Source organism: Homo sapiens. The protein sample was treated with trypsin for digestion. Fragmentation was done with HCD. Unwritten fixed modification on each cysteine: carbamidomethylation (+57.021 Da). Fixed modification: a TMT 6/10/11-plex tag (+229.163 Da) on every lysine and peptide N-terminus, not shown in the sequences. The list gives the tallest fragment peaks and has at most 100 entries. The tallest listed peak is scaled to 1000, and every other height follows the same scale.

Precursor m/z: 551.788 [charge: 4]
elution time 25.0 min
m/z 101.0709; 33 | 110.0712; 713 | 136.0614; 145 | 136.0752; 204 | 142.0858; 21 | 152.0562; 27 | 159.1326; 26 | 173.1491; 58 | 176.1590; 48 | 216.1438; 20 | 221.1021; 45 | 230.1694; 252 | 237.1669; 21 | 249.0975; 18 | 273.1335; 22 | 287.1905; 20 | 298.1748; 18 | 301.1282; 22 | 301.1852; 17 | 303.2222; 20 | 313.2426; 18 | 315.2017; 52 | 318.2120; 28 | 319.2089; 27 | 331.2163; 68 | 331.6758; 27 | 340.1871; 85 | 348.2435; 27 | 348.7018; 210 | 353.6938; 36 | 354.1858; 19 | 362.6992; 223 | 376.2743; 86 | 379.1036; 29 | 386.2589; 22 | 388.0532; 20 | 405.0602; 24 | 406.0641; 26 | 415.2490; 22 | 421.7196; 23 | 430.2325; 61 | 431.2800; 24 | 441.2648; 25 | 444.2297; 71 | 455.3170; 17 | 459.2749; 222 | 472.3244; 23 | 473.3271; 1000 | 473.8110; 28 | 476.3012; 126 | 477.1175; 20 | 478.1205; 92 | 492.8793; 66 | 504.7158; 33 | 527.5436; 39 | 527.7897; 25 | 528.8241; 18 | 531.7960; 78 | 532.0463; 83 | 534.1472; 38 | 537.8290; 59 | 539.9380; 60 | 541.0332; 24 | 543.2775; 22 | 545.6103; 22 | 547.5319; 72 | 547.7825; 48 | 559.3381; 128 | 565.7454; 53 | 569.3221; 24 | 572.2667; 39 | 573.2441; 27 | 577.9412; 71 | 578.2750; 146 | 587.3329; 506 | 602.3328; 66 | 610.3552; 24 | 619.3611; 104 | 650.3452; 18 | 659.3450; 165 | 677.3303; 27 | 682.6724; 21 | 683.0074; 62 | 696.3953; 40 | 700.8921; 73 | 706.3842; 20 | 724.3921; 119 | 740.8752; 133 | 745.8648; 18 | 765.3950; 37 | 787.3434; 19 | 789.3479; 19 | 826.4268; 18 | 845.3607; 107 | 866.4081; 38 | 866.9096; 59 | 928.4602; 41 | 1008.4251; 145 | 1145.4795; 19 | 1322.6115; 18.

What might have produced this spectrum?
TQQHYY[Phospho]EKDPK (prob. 0.95)

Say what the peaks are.
m/z 473.3271: y2
m/z 110.0712: imm(H)
m/z 587.3329: b3
m/z 230.1694: cleaved tag
m/z 362.6992: b4^2
m/z 459.2749: b2
m/z 136.0752: imm(Y)
m/z 659.3450: y6^2
m/z 578.2750: b9^3 isotope
m/z 740.8752: y7^2
m/z 559.3381: a3
m/z 724.3921: b4
m/z 845.3607: internal Y[Phospho]EKD
m/z 376.2743: y1
m/z 547.5319: prec-NH3^4
m/z 444.2297: b5^2
m/z 577.9412: b9^3
m/z 331.2163: b1
m/z 602.3328: internal EKD
m/z 539.9380: y8^3
m/z 866.9096: b9^2 isotope
m/z 537.8290: y5^2
m/z 565.7454: b6^2
m/z 547.7825: prec-NH3^4 isotope
m/z 928.4602: y10-H2O^2
m/z 696.3953: a4
m/z 866.4081: b9^2
m/z 353.6938: b4-H2O^2
m/z 101.0709: imm(Q)
m/z 441.2648: b2-H2O
m/z 569.3221: b3-H2O
m/z 431.2800: a2
m/z 273.1335: internal HY-CO
m/z 301.1282: internal HY
m/z 237.1669: y2^2
m/z 303.2222: a1
m/z 706.3842: b4-H2O
m/z 354.1858: b4-NH3^2
m/z 528.8241: y5-H2O^2
m/z 650.3452: y6-H2O^2
m/z 455.3170: y2-H2O

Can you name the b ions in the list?
b1, b2, b3, b4, b5, b6 and b9.

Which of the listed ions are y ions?
y1, y2, y5, y6, y7 and y8.

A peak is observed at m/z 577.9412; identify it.
The ion b9^3 gives the peak at m/z 577.9412; it corresponds to the first 9 residues (TQQHYYEKD), charge 3+.